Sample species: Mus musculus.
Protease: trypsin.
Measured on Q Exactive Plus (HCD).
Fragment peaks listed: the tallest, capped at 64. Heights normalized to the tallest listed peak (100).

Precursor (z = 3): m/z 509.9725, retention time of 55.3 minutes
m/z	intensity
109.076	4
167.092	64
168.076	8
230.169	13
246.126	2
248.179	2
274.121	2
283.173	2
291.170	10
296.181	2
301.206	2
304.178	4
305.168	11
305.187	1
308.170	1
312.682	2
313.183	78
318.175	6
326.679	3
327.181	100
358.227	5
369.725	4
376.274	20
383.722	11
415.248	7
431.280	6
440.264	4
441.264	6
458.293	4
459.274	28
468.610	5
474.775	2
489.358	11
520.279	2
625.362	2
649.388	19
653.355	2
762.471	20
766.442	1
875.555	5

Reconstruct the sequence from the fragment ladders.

The precursor sits at m/z 509.9725 with charge 3+, so the neutral mass is 1526.896 Da.

In the y series, reading runs from the C-terminus and begins at water plus a proton (19.018):
y1 376.274: +357.256 = K(+229.16)
y2 489.358: +113.084 = L/I
y3 649.388: +160.030 = C(+57.02)
y4 762.471: +113.083 = L/I
y5 875.555: +113.084 = L/I
Beyond the last y ion, up to the whole peptide (MH+): 652.35 = a gap, left open

Starting from a proton (1.007), the b series reads from the N-terminus:
b1 301.206: +300.199 = A with the terminal +229.16
b2 358.227: +57.021 = G
b3 459.274: +101.047 = T
b4 653.355: +194.081 = H(+57.02)
b5 766.442: +113.087 = L/I

The peptide (+229.16)-AGTH(+57.02)ILC(+57.02)IK(+229.16) is the match, with a theoretical mass of 1526.901 Da. These steps cannot tell L from I.

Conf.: 90%
Matched peaks:
m/z 327.181: b4++
m/z 459.274: b3+
m/z 376.274: y1+
m/z 762.471: y4+
m/z 649.388: y3+
m/z 230.169: tag ion
m/z 383.722: b5++
m/z 489.358: y2+
m/z 431.280: a3+
m/z 441.264: b3-H2O+
m/z 318.175: b4-H2O++
m/z 358.227: b2+
m/z 875.555: y5+
m/z 440.264: b6++
m/z 301.206: b1+
m/z 520.279: b7++
m/z 246.126: internal-LC(+57.02)-CO
m/z 274.121: internal-LC(+57.02)
m/z 625.362: a4+
m/z 653.355: b4+
m/z 766.442: b5+
m/z 308.170: internal-H(+57.02)I